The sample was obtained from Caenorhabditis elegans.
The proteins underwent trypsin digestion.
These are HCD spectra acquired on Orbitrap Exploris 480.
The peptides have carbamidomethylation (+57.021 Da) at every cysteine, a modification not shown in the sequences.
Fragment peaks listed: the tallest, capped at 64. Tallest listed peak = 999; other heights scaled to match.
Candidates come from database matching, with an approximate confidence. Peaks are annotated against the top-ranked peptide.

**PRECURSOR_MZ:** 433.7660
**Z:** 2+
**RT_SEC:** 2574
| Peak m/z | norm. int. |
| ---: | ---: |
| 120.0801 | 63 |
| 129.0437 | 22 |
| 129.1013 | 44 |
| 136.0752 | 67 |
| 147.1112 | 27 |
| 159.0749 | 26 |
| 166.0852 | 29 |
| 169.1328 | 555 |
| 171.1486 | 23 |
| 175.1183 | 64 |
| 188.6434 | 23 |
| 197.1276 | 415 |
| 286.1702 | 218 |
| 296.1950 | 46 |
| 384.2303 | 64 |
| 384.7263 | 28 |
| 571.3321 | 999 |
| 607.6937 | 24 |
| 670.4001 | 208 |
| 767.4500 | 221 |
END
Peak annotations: y1 at 175.1183, y4 at 571.3321, y4^2+ at 286.1702, y5 at 670.4001, y6 at 767.4500, y6^2+ at 384.2303, b2 at 197.1276, b3 at 296.1950, a2 at 169.1328
Sequence: VPVPLWR (0.99)
Elemental formula: C43H67N11O8 | Calculated monoisotopic mass: 865.5174 Da | Share of listed intensity explained: 88% | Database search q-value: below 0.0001 | Taxon: Caenorhabditis elegans | Neutral mass: 865.517 Da